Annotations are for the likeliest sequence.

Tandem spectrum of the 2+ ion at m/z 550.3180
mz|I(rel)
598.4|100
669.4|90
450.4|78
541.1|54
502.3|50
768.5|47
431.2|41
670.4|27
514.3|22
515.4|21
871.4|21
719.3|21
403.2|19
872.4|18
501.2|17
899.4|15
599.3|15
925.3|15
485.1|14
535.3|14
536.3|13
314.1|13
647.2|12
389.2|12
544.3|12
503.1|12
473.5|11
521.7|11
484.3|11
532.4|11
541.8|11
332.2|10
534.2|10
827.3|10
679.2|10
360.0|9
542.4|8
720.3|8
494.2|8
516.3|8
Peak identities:
501.2,y4
598.4,y5 +P
669.4,y6 +A
768.5,y7 +V
899.4,y8 +M
450.4,y8(2+)
332.2,b3 +ISM
431.2,b4 +V
502.3,b5 +A
925.3,b9
314.1,b3-H2O
403.2,a4
484.3,b5-H2O or y4-NH3
541.1,p-H2O(2+)
503.1,b5 13C
670.4,y6 13C
Best candidate: ISMVAPNLVR [almost certain, 99%]
Modifications: none
Molecular formula: C48H86N14O13S
Monoisotopic mass: 1098.6219 Da
Error: -0.5 ppm
Matched intensity: 66%
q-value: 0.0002
Residues whose order the peaks leave open: I1-S2, N7-V9

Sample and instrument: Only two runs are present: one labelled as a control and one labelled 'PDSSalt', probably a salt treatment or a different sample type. The proteins were cleaved with trypsin. Fragmentation was carried out by CID. Expect fragment mass errors of up to 0.5 m/z.